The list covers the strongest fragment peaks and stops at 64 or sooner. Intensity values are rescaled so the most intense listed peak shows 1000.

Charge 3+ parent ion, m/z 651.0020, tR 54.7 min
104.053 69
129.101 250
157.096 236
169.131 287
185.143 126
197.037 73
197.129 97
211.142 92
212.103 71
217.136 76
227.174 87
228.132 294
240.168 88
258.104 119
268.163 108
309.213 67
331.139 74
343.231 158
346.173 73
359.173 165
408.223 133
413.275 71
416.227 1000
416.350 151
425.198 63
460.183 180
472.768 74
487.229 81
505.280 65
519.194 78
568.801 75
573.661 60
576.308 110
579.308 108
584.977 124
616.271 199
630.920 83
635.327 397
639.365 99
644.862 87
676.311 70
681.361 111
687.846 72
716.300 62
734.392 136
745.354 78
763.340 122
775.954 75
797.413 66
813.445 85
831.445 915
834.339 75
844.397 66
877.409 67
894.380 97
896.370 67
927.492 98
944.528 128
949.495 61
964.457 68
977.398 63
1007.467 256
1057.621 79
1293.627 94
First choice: [Carbamyl]-LAMQEFMILPVGAANFR (confidence 90%)
Molecular formula: C88H139N23O23S2 | Theoretical neutral mass: 1949.9856 Da | Backbone bonds with an ion: 11 of 16 | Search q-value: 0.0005 | Taxon: Homo sapiens | Neutral mass: 1949.984 Da | Order not shown by the fragments: G12-R17
Labelled peaks:
  104.053 imm(M)
  129.101 a1+
  157.096 b1+
  169.131 internal-PV-CO
  197.129 internal-PV
  211.142 internal-LP
  227.174 internal-IL
  228.132 b2+
  359.173 b3+
  416.227 y8++
  460.183 internal-AMQE
  472.768 y9++
  487.229 b4+
  505.280 internal-FMIL
  616.271 b5+
  635.327 y6+
  734.392 y7+
  763.340 b6+
  831.445 y8+
  894.380 b7+
  927.492 y9-NH3+
  944.528 y9+
  1007.467 b8+
  1057.621 y10+

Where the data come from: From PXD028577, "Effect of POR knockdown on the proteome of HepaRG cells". The sample material stems from Homo sapiens. Proteomic effects of CRISPR/Cas9-mediated POR knockdown in the human hepatic cell line HepaRG were studied. Two independent POR knockdown lines were compared with a vector control line using label-free LC-MS/MS, with three biological replicates each. Sample details: strain: HepaRG; material: differentiated HepaRG cells. Digestion protease: trypsin. The mass spectrometer used for acquisition was 6550 iFunnel Q-TOF LC/MS.